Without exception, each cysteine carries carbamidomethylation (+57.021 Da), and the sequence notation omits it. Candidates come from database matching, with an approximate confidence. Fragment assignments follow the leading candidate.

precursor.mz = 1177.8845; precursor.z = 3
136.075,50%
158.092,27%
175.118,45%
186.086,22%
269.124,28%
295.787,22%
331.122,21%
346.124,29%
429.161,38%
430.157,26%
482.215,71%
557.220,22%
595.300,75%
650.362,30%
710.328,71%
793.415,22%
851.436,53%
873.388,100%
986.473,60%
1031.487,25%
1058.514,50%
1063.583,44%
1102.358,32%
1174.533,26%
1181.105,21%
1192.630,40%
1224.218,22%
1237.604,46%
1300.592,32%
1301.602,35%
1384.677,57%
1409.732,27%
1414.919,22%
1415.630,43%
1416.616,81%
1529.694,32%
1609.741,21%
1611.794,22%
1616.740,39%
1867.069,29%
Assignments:
175.118  y1 +R
482.215  y3 +CF
595.300  y4 +I
710.328  y5 +D
873.388  y6 +Y
986.473  y7 +L
1301.602  y10 +N(+0.98)EA
1416.616  y11 +D
1529.694  y12 +I
1616.740  y13 +S
186.086  b2 +NA
851.436  b8
1063.583  b10 +LV
1192.630  b11 +E
1058.514  b19^2
269.124  b3-H2O
158.092  a2
331.122  NTD internal
346.124  TDE internal
136.075  Y immonium
Interpretation: NATLSVHQLVENTDETYSIDN(+0.98)EALYDICFR
Confidence in the match: 0.85
PTMs: deamidation on N21 | Elemental formula: C152H231N39O56S | Backbone bonds with an ion: 14 of 29 | From protein: Tubulin beta-2A chain (TUBB2A, Q13885) | Organism: Homo sapiens | Order not shown by the fragments: N1-A2, T3-Q8, L9-V10, N12-Y17, N21-A23, C28-F29

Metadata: Material from Homo sapiens was analysed. Fragmentation type: HCD.